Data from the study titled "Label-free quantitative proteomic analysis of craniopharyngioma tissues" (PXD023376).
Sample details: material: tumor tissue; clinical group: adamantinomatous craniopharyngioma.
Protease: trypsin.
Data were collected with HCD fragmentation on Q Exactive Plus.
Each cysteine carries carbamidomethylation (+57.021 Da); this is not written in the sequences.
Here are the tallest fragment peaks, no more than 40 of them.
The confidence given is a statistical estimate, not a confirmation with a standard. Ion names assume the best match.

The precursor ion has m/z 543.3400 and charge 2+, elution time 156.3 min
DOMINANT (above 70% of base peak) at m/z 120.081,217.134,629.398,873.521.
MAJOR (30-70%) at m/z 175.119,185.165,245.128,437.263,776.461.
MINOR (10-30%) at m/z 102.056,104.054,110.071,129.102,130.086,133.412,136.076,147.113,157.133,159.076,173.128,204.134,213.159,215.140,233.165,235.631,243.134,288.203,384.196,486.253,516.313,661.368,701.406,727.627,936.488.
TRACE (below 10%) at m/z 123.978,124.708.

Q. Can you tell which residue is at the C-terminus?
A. R = arginine.

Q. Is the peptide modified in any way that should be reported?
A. No.

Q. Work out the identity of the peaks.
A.
imm F: 120.081
internal PF-CO: 217.134
y5: 629.398
y7: 873.521
y6: 776.461
y1: 175.119
a2: 185.165
internal PF: 245.128
y7^2: 437.263
y4: 516.313
y2: 288.203
internal EL: 243.134
b2: 213.159
imm E: 102.056
internal EL-CO: 215.140

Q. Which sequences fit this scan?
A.
1) LVPFLVELR: very high

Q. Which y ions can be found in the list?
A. y1, y2, y4, y5, y6 and y7.

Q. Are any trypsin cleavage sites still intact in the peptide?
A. Zero missed sites.

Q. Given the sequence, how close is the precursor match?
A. The error is +0.9 ppm, given a calculated m/z of 543.3395.